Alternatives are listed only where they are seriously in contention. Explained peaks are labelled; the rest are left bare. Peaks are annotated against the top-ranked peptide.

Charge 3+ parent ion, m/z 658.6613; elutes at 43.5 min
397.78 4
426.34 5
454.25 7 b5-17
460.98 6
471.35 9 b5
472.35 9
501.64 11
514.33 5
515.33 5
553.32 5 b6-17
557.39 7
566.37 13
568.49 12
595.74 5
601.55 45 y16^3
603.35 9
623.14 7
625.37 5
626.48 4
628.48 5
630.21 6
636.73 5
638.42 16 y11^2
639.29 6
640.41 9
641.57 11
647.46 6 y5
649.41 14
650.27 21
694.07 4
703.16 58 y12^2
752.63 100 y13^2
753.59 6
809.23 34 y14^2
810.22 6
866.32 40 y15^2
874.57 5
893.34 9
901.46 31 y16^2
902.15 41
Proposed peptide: TAANLVEAFHGESMANRR
Probability: 90%
Intensity explained: 58%; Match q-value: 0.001; Protein: Rubrerythrin (BAE27_10425, A0A1E7Z0M3); Position in protein: 8-25; Measured neutral mass: 1972.962 Da

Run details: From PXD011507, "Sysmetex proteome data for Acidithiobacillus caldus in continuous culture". The biological source of the sample is Acidithiobacillus caldus. Peptides were produced with trypsin as the protease. Acquisition details: instrument LTQ Orbitrap Elite, fragmentation CID. Expect fragment mass errors of up to 0.5 m/z.